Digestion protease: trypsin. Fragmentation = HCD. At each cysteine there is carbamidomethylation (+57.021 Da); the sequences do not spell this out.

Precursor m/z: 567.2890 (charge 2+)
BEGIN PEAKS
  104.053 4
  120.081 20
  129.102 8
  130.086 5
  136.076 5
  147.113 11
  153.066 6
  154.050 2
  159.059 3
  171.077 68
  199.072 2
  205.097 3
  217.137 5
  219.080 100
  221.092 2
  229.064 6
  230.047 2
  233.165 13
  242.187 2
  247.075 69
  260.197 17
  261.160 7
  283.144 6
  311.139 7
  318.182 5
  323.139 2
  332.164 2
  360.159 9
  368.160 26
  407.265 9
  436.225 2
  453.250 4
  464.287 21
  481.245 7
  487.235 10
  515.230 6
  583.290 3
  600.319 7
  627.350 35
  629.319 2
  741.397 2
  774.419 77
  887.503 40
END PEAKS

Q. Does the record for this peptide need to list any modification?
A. The answer is no.

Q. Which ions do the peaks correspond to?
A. 147.113: y1, 260.197: y2, 407.265: y3, 464.287: y4, 627.350: y5, 774.419: y6, 887.503: y7, 247.075: b2, 360.159: b3, 129.102: y1-H2O, 130.086: y1-NH3, 242.187: y2-H2O, 229.064: b2-H2O, 219.080: a2, 332.164: a3, 205.097: GF internal, 221.092: YG internal, 233.165: IF-CO internal, 261.160: IF internal, 283.144: FY-CO internal, 311.139: FY internal, 318.182: GFL internal, 368.160: FYG internal, 481.245: IFYG internal, 515.230: FYGF internal, 104.053: imm. M, 120.081: imm. F, 136.076: imm. Y

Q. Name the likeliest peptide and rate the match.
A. DMIFYGFLK
ID confidence: 0.99